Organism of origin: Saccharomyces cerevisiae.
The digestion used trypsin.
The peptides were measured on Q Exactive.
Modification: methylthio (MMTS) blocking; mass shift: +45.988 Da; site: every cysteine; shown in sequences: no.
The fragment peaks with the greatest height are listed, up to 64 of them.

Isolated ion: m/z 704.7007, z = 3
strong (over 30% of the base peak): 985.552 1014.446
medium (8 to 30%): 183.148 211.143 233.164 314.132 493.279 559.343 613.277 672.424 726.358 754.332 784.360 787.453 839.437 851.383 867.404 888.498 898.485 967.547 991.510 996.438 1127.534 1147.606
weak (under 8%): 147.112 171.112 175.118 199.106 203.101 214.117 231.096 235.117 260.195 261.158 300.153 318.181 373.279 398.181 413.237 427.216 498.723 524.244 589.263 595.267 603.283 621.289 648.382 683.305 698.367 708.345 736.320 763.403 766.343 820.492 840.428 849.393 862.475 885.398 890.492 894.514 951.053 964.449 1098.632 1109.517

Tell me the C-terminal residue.
Lysine, symbol K.

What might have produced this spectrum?
YPHN(deam)GLTTELPTDLGELLK, probable, 95%

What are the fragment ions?
y9 = 985.552, b9 = 1014.446, y8 = 888.498, y9^2+ = 493.279, y7 = 787.453, y6 = 672.424, b10 = 1127.534, b8-H2O = 867.404, y5 = 559.343, int PTD = 314.132, int LP-CO = 183.148, b9-H2O = 996.438, int PTDLGE = 613.277, y9-H2O = 967.547, int LP = 211.143, b7 = 784.360, int GL = 171.112, y1 = 147.112, int LGE = 300.153, y3 = 373.279, int PT = 199.106, y10 = 1098.632, b9-H2O^2+ = 498.723, int LPTD = 427.216, b7-H2O = 766.343, b8 = 885.398, int TE = 231.096, b6 = 683.305, y2 = 260.195, int LGEL = 413.237, int TT = 203.101, b3 = 398.181, int PH = 235.117, b10-H2O = 1109.517

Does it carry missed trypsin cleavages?
Count: 0.

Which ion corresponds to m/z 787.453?
m/z 787.453 is labelled y7, which refers to the last 7 residues (DLGELLK), charge 1+.

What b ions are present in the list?
b3, b6, b7, b8, b9 and b10.